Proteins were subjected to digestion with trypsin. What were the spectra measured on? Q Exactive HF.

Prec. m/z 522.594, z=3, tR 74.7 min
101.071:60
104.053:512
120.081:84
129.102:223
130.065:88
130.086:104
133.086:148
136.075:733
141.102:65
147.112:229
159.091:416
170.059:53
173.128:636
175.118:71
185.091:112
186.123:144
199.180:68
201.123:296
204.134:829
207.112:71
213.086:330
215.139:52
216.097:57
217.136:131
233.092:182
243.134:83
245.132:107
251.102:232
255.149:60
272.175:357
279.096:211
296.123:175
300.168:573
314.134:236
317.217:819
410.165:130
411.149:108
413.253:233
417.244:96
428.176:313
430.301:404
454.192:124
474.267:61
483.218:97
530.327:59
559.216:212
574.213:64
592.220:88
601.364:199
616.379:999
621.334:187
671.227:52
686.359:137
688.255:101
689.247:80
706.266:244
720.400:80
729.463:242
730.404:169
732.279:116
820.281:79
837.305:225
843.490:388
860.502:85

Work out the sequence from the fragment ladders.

Precursor m/z 522.594, charge 3+, neutral mass 1564.760 Da.

y series from the C-terminal end, starting value H2O + H+ (19.018):
y1 147.112: +128.094 = K
y2 204.134: +57.022 = G
y3 317.217: +113.083 = L/I
y4 430.301: +113.084 = L/I
y5 616.379: +186.078 = W
y6 729.463: +113.084 = L/I
y7 860.502: +131.039 = M
The last y ion falls 705.27 short of MH+, which corresponds to a stretch of undetermined residues

Starting from a proton (1.007), the b series reads from the N-terminus:
b2 279.096: +278.089 = possibly D + Y, or M + M(+15.99)
b ion 592.220: +313.124 = a stretch of undetermined residues
b ion 706.266: +114.046 = N
b ion 837.305: +131.039 = M

What the steps support is <278.089><313.124>NMLWLLGK; they leave the rest open. Any L could be I.

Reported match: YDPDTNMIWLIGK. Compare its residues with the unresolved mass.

278.089 = YD (calculated 278.090)
313.124 = PDT (calculated 313.127)
Whole peptide: calculated 1564.760 Da, measured 1564.760.

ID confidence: 99%
Assignments: 147.112 y1, 204.134 y2, 317.217 y3, 430.301 y4, 616.379 y5, 729.463 y6, 860.502 y7, 279.096 b2, 592.220 b5, 706.266 b6, 837.305 b7, 129.102 y1-H2O, 130.086 y1-NH3, 186.123 y2-H2O, 574.213 b5-H2O, 688.255 b6-H2O, 820.281 b7-NH3, 251.102 a2, 185.091 int DP-CO, 213.086 int DP, 216.097 int TN, 217.136 int MI-CO, 245.132 int MI, 272.175 int IW-CO, 296.123 int PDT-H2O, 300.168 int IW, 314.134 int PDT, 413.253 int IWL, 428.176 int PDTN, 559.216 int PDTNM, 104.053 immonium M, 136.075 immonium Y, 159.091 immonium W